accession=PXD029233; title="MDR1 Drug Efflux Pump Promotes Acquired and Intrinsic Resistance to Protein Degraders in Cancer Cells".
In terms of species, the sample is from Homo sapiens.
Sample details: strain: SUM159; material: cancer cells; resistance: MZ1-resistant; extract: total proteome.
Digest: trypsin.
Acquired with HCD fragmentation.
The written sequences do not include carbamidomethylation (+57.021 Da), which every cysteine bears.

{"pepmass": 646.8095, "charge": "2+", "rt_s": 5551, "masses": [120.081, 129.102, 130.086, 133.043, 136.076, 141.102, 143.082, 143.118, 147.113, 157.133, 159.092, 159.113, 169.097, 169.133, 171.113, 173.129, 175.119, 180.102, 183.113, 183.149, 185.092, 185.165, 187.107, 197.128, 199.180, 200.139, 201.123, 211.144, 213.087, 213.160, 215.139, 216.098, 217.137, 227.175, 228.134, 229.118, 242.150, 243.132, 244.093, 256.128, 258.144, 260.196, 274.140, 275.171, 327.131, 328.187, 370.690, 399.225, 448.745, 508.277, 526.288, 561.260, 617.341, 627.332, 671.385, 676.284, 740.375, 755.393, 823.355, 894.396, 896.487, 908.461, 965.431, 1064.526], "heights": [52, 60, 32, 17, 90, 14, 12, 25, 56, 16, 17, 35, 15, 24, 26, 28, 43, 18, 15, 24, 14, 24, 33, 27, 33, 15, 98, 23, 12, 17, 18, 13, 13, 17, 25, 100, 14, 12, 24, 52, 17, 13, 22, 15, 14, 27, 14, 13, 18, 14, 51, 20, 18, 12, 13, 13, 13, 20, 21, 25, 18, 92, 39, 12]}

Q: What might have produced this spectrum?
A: DLVAAFDNGDQK
Certainty: firm, 99%

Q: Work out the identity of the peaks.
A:
120.081  immonium F
129.102  y1-H2O
130.086  y1-NH3
147.113  y1
201.123  a2
229.118  b2
242.150  internal-VAA
258.144  y2-NH3
275.171  y2
328.187  b3
399.225  b4
561.260  y5
617.341  b6
676.284  y6
823.355  y7
894.396  y8
965.431  y9

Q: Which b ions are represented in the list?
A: b2, b3, b4 and b6.